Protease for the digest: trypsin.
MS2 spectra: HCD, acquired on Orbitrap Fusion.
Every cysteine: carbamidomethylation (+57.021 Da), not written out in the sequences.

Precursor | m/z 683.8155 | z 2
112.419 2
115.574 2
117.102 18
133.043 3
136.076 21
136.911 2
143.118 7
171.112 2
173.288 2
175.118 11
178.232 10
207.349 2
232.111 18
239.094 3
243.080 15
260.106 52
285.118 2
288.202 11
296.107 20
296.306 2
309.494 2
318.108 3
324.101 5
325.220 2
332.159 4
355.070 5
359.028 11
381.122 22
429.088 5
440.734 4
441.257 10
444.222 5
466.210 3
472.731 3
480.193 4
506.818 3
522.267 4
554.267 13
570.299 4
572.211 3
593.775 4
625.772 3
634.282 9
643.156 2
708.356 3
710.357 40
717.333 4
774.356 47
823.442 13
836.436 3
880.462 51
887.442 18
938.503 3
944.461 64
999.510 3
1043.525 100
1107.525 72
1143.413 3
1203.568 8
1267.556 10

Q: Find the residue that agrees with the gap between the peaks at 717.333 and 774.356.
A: The residue matching the gap of 57.023 is glycine (G), residue mass 57.021.

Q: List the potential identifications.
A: VCYGLGM[+15.9949]EH[+15.9949]LR, fairly confident, 90%

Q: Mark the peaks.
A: y(1) +R at 175.118; y(2) +L at 288.202; y(3) +H[+15.9949] at 441.257; y(4) +E at 570.299; y(5) +M[+15.9949] at 717.333; y(6) +G at 774.356; y(7) +L at 887.442; y(7)²⁺ at 444.222; y(8) +G at 944.461; y(8)²⁺ at 472.731; y(9) +Y at 1107.525; y(9)²⁺ at 554.267; y(10) +C at 1267.556; y(10)²⁺ at 634.282; b(2) +VC at 260.106; b(4) +YG at 480.193; y(6)-CH4SO at 710.357; y(7)-CH4SO at 823.442; y(8)-CH4SO at 880.462; y(8)-CH4SO²⁺ at 440.734; y(9)-CH4SO at 1043.525; y(9)-CH4SO²⁺ at 522.267; y(10)-NH3²⁺ at 625.772; a(2) at 232.111; int. GL-CO at 143.118; int. GL at 171.112; int. CY-CO at 296.107; int. CY at 324.101; int. CYG at 381.122; imm. C(cam) at 133.043; imm. Y at 136.076

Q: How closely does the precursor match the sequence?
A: The calculated m/z equals 683.8157; accordingly, the error equals -0.4 ppm.

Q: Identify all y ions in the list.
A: y1, y2, y3, y4, y5, y6, y7, y8, y9 and y10.